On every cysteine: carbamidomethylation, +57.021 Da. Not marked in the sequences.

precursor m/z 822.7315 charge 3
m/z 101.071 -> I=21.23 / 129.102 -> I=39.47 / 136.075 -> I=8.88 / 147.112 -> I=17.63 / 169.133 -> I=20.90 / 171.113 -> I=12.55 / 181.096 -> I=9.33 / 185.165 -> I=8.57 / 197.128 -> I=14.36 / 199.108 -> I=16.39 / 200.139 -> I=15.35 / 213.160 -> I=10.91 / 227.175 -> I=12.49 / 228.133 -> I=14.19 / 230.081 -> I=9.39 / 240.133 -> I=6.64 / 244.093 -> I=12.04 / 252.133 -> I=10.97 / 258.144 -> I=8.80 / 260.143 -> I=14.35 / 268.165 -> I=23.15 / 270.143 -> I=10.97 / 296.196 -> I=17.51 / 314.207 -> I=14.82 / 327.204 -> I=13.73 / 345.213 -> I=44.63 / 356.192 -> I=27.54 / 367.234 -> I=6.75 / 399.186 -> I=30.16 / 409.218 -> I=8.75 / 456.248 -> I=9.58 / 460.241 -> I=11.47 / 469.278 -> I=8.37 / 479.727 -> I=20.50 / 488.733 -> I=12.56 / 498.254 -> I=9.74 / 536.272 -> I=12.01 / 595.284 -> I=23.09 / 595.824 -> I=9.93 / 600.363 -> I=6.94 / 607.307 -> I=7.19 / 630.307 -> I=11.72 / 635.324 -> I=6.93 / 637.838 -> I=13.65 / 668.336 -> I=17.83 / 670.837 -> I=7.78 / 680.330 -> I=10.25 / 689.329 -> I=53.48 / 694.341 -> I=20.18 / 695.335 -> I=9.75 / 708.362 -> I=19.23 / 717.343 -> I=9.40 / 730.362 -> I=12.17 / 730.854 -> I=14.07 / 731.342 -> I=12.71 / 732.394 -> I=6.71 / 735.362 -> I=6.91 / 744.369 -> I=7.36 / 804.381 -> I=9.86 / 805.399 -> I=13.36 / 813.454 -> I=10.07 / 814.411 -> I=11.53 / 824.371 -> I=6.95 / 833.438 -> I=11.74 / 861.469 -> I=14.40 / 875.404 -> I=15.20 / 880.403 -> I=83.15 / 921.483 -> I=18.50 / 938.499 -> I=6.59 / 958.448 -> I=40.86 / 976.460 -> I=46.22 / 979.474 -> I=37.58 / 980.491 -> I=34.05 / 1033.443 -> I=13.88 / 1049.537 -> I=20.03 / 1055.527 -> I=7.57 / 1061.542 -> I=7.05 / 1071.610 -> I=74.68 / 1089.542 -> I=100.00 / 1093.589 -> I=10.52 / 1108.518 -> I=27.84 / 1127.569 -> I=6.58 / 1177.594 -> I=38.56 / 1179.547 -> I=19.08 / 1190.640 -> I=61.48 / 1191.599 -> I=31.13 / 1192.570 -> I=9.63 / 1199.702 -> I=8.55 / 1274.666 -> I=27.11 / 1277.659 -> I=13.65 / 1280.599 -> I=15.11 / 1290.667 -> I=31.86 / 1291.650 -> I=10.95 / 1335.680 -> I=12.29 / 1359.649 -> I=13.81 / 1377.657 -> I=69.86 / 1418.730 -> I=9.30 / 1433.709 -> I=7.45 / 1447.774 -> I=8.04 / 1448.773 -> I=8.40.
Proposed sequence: KDGTEVSSATLPTAEVGESFDPTK
Probability: 0.99
Formula: C105H168N26O42
Calculated mass: 2465.1809 Da
Explained intensity: 48%
Bonds covered: 16 of 23
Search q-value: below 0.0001
Neutral mass: 2465.173 Da
Residues the ladder does not order: K1-V6, G17-E18, P22-T23
Peak identities:
  147.11 y1
  345.21 y3
  460.24 y4
  607.31 y5
  694.34 y6
  880.40 y8
  979.47 y9
  1108.52 y10
  1179.55 y11
  1280.60 y12
  1377.66 y13
  689.33 y13(2+)
  630.31 b6
  717.34 b7
  804.38 b8
  875.40 b9
  976.46 b10
  488.73 b10(2+)
  1089.54 b11
  744.37 b15(2+)
  129.10 y1-18
  327.20 y3-18
  1359.65 y13-18
  680.33 y13-18(2+)
  958.45 b10-18
  479.73 b10-18(2+)
  536.27 b11-18(2+)
  635.32 b13-18(2+)
  670.84 b14-18(2+)
  735.36 b15-18(2+)
  1061.54 a11
  171.11 internal-PT-28
  181.10 internal-PT-18
  199.11 internal-PT
  252.13 internal-PTA-18
  270.14 internal-PTA
  399.19 internal-PTAE
  498.25 internal-PTAEV

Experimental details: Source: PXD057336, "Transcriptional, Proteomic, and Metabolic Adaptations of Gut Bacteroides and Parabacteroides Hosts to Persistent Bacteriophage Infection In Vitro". The digesting enzyme was trypsin. Acquisition: HCD on Orbitrap Exploris 480.